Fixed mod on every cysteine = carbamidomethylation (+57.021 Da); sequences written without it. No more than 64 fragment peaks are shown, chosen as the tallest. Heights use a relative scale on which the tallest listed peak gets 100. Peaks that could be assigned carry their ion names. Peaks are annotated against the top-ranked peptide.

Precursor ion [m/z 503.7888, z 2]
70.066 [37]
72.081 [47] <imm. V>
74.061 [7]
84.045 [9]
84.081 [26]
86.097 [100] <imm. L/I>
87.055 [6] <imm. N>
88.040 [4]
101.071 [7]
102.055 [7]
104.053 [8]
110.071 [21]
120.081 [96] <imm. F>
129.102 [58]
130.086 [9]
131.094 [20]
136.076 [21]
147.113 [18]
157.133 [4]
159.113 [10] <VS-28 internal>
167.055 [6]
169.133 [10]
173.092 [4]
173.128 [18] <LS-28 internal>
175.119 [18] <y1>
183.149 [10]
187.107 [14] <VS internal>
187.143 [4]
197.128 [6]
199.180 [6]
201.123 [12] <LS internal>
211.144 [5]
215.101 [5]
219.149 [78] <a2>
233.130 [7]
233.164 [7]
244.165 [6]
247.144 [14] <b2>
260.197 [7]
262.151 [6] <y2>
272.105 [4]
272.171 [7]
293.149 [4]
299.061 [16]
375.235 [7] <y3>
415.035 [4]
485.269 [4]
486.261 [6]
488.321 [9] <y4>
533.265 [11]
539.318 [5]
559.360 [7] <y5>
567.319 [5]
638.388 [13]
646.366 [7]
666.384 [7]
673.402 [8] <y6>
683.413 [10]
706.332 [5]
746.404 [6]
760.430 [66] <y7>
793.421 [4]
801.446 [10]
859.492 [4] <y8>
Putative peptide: FVSNALLSR, 99%
Mods: none | Molecular formula: C45H75N13O13 | Calculated mass: 1005.5607 Da | Precursor mass error: +2.3 ppm | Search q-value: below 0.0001 | Stretches of unproven order: none

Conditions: The sample originates from Nasonia vitripennis. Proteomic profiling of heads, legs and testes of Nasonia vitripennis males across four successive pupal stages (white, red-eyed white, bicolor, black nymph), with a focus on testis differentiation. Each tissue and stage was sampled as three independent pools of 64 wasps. Peptides were generated by digestion with trypsin. The mass spectrometer was Q Exactive HF.